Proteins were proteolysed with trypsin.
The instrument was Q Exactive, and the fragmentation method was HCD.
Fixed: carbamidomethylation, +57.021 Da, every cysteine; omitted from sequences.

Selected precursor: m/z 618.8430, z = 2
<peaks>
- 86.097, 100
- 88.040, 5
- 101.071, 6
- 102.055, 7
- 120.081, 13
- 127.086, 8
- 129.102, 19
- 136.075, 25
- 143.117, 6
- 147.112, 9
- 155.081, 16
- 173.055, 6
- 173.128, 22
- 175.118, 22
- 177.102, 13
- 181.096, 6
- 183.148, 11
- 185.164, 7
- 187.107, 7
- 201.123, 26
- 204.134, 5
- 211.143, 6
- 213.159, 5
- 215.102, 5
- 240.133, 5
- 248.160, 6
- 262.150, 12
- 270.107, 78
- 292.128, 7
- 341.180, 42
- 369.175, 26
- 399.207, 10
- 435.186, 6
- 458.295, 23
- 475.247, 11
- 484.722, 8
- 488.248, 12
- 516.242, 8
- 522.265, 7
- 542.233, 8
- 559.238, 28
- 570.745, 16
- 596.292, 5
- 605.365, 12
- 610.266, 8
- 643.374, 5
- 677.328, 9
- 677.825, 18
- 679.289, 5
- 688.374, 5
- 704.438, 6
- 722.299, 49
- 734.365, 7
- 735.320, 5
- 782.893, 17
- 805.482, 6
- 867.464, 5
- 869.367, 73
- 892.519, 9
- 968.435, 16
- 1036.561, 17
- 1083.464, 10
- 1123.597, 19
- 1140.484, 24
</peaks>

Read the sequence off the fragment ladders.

For precursor m/z 618.8430 and charge 2+: neutral mass 1235.671 Da.

From the C-terminus, the y series, with water plus one proton (19.018) as its origin:
y1 147.112: +128.094 = K
y2 248.160: +101.048 = T
y4 458.295: +210.135 = a gap (could be L/I + P, in either order)
y5 605.365: +147.070 = F
y6 704.438: +99.073 = V
y7 805.482: +101.044 = T
y8 892.519: +87.037 = S
y10 1036.561: +144.042 = a gap (could be G + S, in either order)
y11 1123.597: +87.036 = S
From the end of the y ladder to the whole peptide (MH+): 113.08 = L/I

From these steps alone: LS<gap 144.042>STVF<gap 210.135>TK. Mass does not tell L from I, so L stands for either.

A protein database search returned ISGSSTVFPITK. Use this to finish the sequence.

Gap 144.042 -> GS (144.053)
Gap 210.135 -> PI (210.137)
Total: 1235.676 Da calculated, 1235.671 Da from the precursor.

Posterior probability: 0.99
Explained peaks: 147.112 y1; 248.160 y2; 458.295 y4; 605.365 y5; 704.438 y6; 805.482 y7; 892.519 y8; 1036.561 y10; 1123.597 y11; 201.123 b2; 129.102 y1-H2O; 240.133 b3-H2O; 173.128 a2; 86.097 Imm-L/I; 120.081 Imm-F